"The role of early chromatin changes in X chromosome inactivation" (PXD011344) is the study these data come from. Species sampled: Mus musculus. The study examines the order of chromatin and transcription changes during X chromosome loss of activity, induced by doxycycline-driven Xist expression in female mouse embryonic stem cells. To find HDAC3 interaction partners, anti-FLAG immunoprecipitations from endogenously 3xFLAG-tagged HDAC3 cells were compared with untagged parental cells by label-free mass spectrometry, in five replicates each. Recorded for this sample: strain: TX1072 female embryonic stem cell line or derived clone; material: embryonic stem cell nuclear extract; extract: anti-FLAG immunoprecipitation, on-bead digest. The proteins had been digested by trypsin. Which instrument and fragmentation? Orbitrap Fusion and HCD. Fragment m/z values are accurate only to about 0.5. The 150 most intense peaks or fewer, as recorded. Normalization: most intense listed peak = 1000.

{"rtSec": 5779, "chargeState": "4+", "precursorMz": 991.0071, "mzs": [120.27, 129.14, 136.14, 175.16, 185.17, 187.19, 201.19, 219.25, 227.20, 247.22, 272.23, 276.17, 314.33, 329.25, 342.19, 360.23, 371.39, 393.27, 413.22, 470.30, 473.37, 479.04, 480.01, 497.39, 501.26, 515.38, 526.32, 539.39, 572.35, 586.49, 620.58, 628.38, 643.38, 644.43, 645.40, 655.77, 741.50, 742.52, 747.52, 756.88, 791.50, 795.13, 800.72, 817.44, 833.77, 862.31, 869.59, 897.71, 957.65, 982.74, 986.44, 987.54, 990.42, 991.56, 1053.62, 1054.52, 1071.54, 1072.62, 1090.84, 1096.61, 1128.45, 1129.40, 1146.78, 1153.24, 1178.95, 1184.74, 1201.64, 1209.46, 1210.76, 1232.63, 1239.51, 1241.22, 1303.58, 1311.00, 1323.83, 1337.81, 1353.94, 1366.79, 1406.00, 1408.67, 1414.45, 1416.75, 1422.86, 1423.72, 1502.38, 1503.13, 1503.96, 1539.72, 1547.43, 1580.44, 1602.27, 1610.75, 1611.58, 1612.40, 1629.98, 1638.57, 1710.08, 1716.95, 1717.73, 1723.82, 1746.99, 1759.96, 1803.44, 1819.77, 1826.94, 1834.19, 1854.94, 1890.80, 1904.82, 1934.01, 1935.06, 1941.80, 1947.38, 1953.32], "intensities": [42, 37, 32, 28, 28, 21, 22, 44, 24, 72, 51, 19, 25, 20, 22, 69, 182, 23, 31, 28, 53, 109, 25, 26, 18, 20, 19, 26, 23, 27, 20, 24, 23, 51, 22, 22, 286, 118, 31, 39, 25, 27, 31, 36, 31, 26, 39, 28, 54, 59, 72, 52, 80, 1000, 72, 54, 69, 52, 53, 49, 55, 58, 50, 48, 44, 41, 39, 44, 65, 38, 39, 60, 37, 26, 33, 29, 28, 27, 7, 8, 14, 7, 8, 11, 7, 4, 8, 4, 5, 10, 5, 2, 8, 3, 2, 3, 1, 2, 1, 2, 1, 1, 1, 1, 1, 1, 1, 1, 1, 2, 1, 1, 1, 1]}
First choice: VFLLIQSILASSAHSDHLPSSQGTTDALDSQPPFQPR
Probability correct: 90%
Lower-ranked matches: none
Mods: none | Elemental formula: C175H274N48O57 | Error: -0.6 ppm | Explained intensity: 34% | Bonds covered: 14 of 36 | Protein: Condensin-2 complex subunit D3 (Ncapd3, Q6ZQK0) | Residues the ladder does not order: V1-F2, Q6-H14, S15-D26, P33-Q35
Peak labels:
175.16: y1
272.23: y2
644.43: y5
741.50: y6
371.39: y6^2
869.59: y7
479.04: y8^2
1071.54: y9
1184.74: y10
628.38: y11^2
1241.22: y23^2
1201.64: y34^3
247.22: b2
360.23: b3
473.37: b4
586.49: b5
1353.94: b26^2
957.65: y18-H2O^2
342.19: b3-H2O
219.25: a2
120.27: Imm-F
645.40: y5+i
742.52: y6+i
1072.62: y9+i